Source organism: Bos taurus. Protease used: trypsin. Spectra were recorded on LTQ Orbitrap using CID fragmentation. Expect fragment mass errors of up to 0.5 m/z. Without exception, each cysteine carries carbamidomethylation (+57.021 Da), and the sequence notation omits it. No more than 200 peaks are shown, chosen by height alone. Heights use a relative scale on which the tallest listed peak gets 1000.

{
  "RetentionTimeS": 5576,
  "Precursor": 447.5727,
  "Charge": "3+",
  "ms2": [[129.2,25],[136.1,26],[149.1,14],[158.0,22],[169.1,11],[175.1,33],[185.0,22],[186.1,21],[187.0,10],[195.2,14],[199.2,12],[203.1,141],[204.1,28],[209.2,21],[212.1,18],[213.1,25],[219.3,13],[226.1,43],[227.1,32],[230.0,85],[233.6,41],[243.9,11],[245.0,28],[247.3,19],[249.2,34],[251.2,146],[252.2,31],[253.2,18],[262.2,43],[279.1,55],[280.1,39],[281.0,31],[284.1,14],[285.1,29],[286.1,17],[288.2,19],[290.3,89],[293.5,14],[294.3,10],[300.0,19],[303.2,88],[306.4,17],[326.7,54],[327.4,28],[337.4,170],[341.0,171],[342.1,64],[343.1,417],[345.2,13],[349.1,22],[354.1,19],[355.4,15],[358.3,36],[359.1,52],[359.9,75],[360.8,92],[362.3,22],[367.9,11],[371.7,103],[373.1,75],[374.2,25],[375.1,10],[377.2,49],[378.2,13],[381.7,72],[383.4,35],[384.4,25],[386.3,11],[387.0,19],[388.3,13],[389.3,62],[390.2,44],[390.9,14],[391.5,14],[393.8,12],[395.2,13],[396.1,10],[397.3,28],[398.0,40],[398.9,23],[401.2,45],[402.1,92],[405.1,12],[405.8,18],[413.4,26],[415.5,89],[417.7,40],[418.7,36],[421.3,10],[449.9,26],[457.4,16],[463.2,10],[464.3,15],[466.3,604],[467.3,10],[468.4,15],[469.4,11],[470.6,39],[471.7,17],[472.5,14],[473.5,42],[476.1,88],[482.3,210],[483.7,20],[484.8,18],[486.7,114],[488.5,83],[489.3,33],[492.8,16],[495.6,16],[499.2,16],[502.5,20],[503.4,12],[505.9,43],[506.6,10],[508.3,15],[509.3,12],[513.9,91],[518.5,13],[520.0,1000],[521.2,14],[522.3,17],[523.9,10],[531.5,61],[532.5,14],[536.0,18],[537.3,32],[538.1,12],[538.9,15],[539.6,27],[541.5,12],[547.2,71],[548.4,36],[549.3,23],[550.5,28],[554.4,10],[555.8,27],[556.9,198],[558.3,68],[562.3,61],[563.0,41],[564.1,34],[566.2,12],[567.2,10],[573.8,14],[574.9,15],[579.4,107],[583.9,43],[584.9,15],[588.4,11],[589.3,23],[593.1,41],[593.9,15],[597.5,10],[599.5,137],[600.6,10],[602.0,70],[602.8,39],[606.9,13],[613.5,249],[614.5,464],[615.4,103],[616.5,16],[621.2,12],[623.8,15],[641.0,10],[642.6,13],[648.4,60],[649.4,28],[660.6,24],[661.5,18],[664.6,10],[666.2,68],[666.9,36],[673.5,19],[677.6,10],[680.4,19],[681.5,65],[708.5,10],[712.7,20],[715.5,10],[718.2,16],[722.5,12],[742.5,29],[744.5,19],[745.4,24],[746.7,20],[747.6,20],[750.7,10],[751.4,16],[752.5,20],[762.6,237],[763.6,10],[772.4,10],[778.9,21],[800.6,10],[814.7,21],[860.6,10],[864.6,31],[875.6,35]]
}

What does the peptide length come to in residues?
Its length is 10 residues.

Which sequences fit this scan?
KPFPEYLYQR
How sure: 99%

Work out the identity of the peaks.
175.1 = y1; 303.2 = y2; 466.3 = y3; 579.4 = y4; 290.3 = y4²⁺; 742.5 = y5; 371.7 = y5²⁺; 226.1 = b2; 875.6 = b7; 520.0 = b8²⁺; 136.1 = immonium Y; 467.3 = y3 iso1

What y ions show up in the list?
y1, y2, y3, y4 and y5.

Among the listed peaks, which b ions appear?
b2, b7 and b8.

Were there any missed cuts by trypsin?
No.

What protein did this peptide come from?
Dihydropyrimidinase-related protein 1 (CRMP1, A0AAA9TEG5), residues 586 to 595.